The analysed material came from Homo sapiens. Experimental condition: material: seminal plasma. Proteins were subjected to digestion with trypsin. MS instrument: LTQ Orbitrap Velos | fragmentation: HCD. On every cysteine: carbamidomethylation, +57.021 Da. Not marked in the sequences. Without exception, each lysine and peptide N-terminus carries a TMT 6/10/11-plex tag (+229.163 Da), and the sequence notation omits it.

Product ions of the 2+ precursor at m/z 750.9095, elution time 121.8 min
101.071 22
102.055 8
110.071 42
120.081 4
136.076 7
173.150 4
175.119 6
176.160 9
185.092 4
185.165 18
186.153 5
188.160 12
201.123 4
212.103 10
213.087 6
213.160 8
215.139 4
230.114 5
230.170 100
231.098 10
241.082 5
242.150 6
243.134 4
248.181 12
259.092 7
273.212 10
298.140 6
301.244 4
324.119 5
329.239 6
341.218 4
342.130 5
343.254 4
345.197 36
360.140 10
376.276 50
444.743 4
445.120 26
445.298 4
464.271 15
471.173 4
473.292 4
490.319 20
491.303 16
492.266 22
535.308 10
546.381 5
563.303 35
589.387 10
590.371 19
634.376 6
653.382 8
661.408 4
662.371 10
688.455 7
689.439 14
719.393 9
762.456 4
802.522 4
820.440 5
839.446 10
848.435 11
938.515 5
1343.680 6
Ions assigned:
102.055	imm E
120.081	imm F
136.076	imm Y
230.170	whole tag
345.197	b1
376.276	y1
464.271	a2
473.292	y2-NH3
490.319	y2
492.266	b2
535.308	a3
563.303	b3
634.376	a4
653.382	y3
662.371	b4
719.393	b5
820.440	a6
839.446	y5
848.435	b6
938.515	y6
Suggested sequence: DFAVGEYNK
Match confidence: confident
Mods: only the fixed ones
Chemical formula: C63[13C]8H107N13[15N]2O20
Calculated monoisotopic mass: 1499.8026 Da
Mass error: +1.2 ppm
Share of listed intensity explained: 49%
Bond coverage: 8 of 8
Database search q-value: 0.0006
Protein match: Cystatin-C (CST3, P01034)
Protein positions: 54-62
Neutral mass: 1499.804 Da
Peptide ends: one end was not made by the enzyme
Order not fixed by the main ion series: none